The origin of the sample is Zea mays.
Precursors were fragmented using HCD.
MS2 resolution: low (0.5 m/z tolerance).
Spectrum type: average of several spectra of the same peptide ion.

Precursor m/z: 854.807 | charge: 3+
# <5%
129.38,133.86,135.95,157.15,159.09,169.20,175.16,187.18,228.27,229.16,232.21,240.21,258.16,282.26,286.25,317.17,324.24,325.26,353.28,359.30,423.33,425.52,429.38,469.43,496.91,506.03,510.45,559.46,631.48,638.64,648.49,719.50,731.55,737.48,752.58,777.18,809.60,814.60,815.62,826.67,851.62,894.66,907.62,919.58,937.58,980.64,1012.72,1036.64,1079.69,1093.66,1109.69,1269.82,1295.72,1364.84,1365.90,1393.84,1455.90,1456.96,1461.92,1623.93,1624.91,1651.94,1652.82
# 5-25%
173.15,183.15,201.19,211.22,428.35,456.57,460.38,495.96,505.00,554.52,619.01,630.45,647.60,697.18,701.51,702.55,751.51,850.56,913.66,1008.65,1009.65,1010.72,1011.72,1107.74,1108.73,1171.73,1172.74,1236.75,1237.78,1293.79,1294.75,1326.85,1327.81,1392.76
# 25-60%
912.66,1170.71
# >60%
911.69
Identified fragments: y1 +R (175.16) | y3 +AL (359.30) | y4 +T (460.38) | y5 +V (559.46) | y6 +A (630.45) | y7 +A (701.51) | y8 +I (814.60) | y9 +P (911.69) | y10 +V (1010.72) | y11 +C(cam) (1170.71) | y12 +V (1269.82) | y13 +G (1326.85) | y14 +E (1455.90) | b2 +TV (201.19) | b4 +AR (428.35) | b7 +PPE (751.51) | b8 +V (850.56) | b9 +S (937.58) | b10 +A (1008.65) | b10++ (505.00) | b11 +V (1107.74) | b11++ (554.52) | b12 +E (1236.75) | b12++ (619.01) | b13 +G (1293.79) | b13++ (647.60) | b14 +V (1392.76) | b14++ (697.18) | b16 +C(cam)V (1651.94) | b16++ (826.67) | y1-H2O (157.15) | y9-NH3 (894.66) | b2-H2O (183.15) | b9-H2O (919.58) | b10-H2O++ (495.96) | a2 (173.15) | a10 (980.64) | b4 isotope (429.38) | y6 isotope (631.48) | y7 isotope (702.55) | b7 isotope (752.58) | y8 isotope (815.62) | b8 isotope (851.62) | y9 isotope (912.66) | b10 isotope (1009.65) | y10 isotope (1011.72) | b11 isotope (1108.73) | y11 isotope (1171.73) | b12 isotope (1237.78) | b13 isotope (1294.75) | y13 isotope (1327.81) | b14 isotope (1393.84) | y14 isotope (1456.96) | b16 isotope (1652.82)
Rank 1: TVARPPEVSAVEGVC(cam)VPIAAVTALR (very strong, 99%)
Chemical formula: C112H192N32O34S
Explained intensity: 77%
Backbone bonds with an ion: 19 of 24